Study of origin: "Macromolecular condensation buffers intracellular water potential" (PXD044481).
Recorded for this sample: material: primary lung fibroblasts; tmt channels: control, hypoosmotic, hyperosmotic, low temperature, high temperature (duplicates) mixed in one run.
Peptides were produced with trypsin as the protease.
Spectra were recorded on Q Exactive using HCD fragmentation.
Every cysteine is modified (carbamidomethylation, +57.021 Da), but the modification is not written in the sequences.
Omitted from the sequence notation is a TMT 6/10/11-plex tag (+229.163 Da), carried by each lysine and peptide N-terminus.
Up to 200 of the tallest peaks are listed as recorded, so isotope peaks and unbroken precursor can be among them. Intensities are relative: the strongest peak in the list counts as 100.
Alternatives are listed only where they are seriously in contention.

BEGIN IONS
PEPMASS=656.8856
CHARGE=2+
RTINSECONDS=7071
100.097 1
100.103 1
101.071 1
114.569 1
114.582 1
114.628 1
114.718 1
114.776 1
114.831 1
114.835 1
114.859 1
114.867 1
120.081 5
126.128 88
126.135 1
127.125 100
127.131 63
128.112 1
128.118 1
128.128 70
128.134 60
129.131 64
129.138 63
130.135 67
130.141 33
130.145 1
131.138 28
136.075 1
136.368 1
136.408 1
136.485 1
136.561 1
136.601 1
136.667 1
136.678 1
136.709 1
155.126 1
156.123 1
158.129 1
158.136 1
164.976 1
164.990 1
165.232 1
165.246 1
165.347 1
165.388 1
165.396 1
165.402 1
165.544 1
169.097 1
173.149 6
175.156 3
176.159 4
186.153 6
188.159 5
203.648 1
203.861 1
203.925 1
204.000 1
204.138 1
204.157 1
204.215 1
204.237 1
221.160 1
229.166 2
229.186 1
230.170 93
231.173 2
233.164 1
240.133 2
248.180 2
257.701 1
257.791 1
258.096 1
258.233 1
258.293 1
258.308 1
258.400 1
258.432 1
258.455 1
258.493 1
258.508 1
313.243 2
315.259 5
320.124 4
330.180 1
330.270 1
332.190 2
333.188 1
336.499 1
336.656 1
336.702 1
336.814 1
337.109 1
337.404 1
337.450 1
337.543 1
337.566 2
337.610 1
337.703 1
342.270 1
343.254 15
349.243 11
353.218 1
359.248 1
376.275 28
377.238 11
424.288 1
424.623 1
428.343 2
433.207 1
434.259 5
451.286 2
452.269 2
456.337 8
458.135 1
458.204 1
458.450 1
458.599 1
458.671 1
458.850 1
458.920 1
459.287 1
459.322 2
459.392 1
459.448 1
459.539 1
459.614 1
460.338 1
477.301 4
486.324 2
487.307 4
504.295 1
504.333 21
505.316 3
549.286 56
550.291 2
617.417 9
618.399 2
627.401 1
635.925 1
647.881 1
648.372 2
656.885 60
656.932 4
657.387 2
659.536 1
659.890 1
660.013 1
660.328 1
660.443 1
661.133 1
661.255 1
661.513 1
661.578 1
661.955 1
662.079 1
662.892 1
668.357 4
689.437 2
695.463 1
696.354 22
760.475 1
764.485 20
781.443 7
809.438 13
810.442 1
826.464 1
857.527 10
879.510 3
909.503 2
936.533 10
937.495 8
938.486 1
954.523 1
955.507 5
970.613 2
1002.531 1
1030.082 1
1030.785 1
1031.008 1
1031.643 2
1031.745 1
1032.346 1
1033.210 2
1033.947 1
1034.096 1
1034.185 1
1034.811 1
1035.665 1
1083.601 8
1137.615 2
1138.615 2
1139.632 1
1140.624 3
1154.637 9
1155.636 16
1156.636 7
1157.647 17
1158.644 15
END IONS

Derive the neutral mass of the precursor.
1311.757 Da [(m/z − 1.00728) × 2].

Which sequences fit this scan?
  FGDFIQK, almost certain, 99%

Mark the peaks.
reporter ion 127.125, intact tag 230.170, reporter ion 126.128, reporter ion 128.128, reporter ion 130.135, reporter ion 129.131, reporter ion 127.131, reporter ion 129.138, p(2+) 656.885, reporter ion 128.134, b3 549.286, reporter ion 130.141, reporter ion 131.138, y1 376.275, b4 696.354, y2 504.333, y4 764.485, b5 809.438, b1 377.238, a1 349.243, y6 936.533, y3 617.417, b6 937.495, a5 781.443, Imm-F 120.081, b2 434.259, y2-NH3 487.307, a4 668.357, GDF internal 320.124, y5 879.510, p(2+) isotope 657.387, a6 909.503, b3 isotope 550.291, y2-H2O 486.324, p-NH3(2+) 648.372, intact tag isotope 231.173, p-H2O(2+) 647.881, reporter ion 126.135, GDFI internal 433.207, y1-NH3 359.248, Imm-Q 101.071, reporter ion 130.145, b5 isotope 810.442

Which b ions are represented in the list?
b1, b2, b3, b4, b5 and b6.

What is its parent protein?
Mitochondrial 10-formyltetrahydrofolate dehydrogenase (Aldh1l2, Q8K009), residues 405 to 411.

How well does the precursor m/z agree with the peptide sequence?
The calculated value is m/z 656.8869, and the resulting error is -2.0 ppm.

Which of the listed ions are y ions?
y1, y2, y3, y4, y5 and y6.